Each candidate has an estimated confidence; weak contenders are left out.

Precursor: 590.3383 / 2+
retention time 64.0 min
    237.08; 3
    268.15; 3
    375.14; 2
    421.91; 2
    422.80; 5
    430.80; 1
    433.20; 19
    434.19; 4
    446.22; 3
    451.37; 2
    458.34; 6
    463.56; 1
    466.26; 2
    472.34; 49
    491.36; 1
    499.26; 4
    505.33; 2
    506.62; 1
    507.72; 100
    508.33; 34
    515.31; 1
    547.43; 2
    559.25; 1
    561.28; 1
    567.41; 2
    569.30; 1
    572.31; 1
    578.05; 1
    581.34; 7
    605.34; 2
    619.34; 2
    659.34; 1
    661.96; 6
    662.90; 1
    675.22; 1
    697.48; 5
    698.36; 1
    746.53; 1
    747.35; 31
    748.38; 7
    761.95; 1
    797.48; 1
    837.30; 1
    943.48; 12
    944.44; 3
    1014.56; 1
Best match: [TMTpro]-SINQPVAF
Reliability: 0.99
Modified residues: a TMTpro tag on the N-terminus
Calculated monoisotopic mass: 1178.6620 Da
Precursor error: +0.0 ppm
Explained intensity: 27%
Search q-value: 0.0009
Source protein: SRA stem-loop-interacting RNA-binding protein, mitochondrial (SLIRP, Q9GZT3)
Position in protein: 15-22
Protein's organism: Homo sapiens
Termini: one end was not made by the enzyme
Stretches of unproven order: S1-I2, P5-V6
Peaks accounted for:
    237.08; 3 y2
    268.15; 3 n/a
    375.14; 2 n/a
    421.91; 2 n/a
    422.80; 5 n/a
    430.80; 1 n/a
    433.20; 19 y4
    434.19; 4 y4 isotope
    446.22; 3 n/a
    451.37; 2 n/a
    458.34; 6 n/a
    463.56; 1 n/a
    466.26; 2 n/a
    472.34; 49 n/a
    491.36; 1 n/a
    499.26; 4 n/a
    505.33; 2 b2
    506.62; 1 n/a
    507.72; 100 n/a
    508.33; 34 n/a
    515.31; 1 n/a
    547.43; 2 n/a
    559.25; 1 n/a
    561.28; 1 n/a
    567.41; 2 n/a
    569.30; 1 n/a
    572.31; 1 n/a
    578.05; 1 n/a
    581.34; 7 parent-H2O++
    605.34; 2 n/a
    619.34; 2 b3
    659.34; 1 n/a
    661.96; 6 n/a
    662.90; 1 n/a
    675.22; 1 n/a
    697.48; 5 n/a
    698.36; 1 n/a
    746.53; 1 n/a
    747.35; 31 b4
    748.38; 7 b4 isotope
    761.95; 1 n/a
    797.48; 1 n/a
    837.30; 1 n/a
    943.48; 12 b6
    944.44; 3 b6 isotope
    1014.56; 1 b7

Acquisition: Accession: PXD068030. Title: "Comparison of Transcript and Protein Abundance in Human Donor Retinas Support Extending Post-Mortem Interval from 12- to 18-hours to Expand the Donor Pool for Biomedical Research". The sample derives from Homo sapiens. The protease here was trypsin. Acquired on Orbitrap Eclipse with CID. The fragment scans are low resolution (about ±0.5 m/z).